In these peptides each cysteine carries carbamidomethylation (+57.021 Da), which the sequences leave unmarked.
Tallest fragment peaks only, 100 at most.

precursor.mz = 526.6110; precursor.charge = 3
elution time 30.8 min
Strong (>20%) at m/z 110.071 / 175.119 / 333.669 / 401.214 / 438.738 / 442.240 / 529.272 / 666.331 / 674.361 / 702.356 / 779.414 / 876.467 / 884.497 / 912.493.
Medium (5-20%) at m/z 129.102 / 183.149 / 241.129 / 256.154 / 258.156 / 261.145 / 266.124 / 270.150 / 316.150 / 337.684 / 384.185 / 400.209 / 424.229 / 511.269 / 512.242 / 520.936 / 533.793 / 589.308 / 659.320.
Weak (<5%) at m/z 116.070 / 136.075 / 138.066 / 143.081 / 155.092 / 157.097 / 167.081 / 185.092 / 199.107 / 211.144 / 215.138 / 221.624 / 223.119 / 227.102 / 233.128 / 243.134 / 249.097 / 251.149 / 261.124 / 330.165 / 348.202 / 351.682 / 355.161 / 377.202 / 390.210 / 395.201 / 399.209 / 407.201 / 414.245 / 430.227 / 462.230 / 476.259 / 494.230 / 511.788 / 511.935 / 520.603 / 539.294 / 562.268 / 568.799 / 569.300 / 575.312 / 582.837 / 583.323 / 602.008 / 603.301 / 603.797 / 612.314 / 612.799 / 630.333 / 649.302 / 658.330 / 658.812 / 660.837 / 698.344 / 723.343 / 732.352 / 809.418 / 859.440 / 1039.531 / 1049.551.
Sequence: TRPSPYPLHQPER
Reliability: 99%
PTMs: none; Share of listed intensity explained: 87%; Cleavages seen: 10 of 12; Organism: Homo sapiens; Neutral mass: 1576.811 Da; Stretches of unproven order: T1-R2, P11-E12
Fragment assignments: 702.356: b(6), 666.331: y(5), 401.214: y(3), 912.493: b(8), 110.071: imm H, 876.467: y(7), 529.272: y(4), 333.669: y(5)(2+), 442.240: b(4), 884.497: a(8), 674.361: a(6), 779.414: y(6), 438.738: y(7)(2+), 175.119: y(1), 270.150: b(5)(2+), 511.269: int(YPLH), 241.129: b(2)-NH3, 400.209: b(7)(2+), 266.124: int(HQ), 589.308: b(10)(2+), 512.242: y(4)-NH3, 424.229: b(4)-H2O, 520.936: precursor-NH3(3+), 258.156: b(2), 261.145: b(5)-H2O(2+), 384.185: y(3)-NH3, 183.149: int(PL-CO), 1049.551: b(9), 660.837: y(11)(2+), 351.682: b(6)(2+), 390.210: y(6)(2+), 649.302: y(5)-NH3, 569.300: y(9)(2+) 13C, 568.799: y(9)(2+), 185.092: int(PS), 859.440: y(7)-NH3, 233.128: int(PY-CO), 348.202: int(PLH), 476.259: int(PLHQ), 136.075: imm Y, 199.107: int(PE-CO), 227.102: int(PE), 211.144: int(PL), 612.314: y(10)(2+), 539.294: b(5), 157.097: int(PS-CO), 430.227: y(7)-NH3(2+), 1039.531: y(8), 520.603: precursor-H2O(3+), 221.624: b(4)(2+), 414.245: a(4), 261.124: int(PY), 355.161: int(QPE), 251.149: int(LH), 603.797: y(10)-NH3(2+), 167.081: int(PS-H2O), 603.301: y(10)-H2O(2+)

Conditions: Source species: Homo sapiens. Fragmentation was carried out by HCD.